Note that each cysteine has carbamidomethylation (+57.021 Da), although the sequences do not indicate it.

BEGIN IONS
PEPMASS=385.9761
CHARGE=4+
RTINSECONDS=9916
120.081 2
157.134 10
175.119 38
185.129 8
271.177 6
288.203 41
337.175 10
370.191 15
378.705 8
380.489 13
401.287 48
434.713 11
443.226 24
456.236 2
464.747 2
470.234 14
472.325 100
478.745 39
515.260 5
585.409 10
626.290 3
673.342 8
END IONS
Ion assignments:
y1 +R 175.12
y2 +L 288.20
y3 +L 401.29
y4 +A 472.33
y5 +I 585.41
b4 515.26
b6²⁺ +LQ 378.71
b7²⁺ +E 443.23
b8²⁺ +A 478.75
y2-NH3 271.18
b6-NH3²⁺ 370.19
b7-NH3²⁺ 434.71
b8-NH3²⁺ 470.23
int. AI-CO 157.13
int. AI 185.13
Shortlist:
  KRDDLQEAIALLR [0.99]
Mass error: +1.3 ppm | Measured neutral mass: 1539.875 Da | Order taken from the database: K1-D4, L5-Q6

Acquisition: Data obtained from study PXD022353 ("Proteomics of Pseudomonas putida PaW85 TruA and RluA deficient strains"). Sample organism: Pseudomonas putida KT2440. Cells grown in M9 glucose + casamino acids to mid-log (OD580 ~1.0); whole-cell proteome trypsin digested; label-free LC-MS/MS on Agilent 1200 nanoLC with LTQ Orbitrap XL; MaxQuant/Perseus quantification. Experimental condition: strain: PaW85 (KT2440 isogenic); material: whole cells; genotype: rluA deletion; medium: M9 glucose + casamino acids; time: mid-log phase. Digestion of the proteins employed trypsin. The peptides were measured on LTQ Orbitrap XL.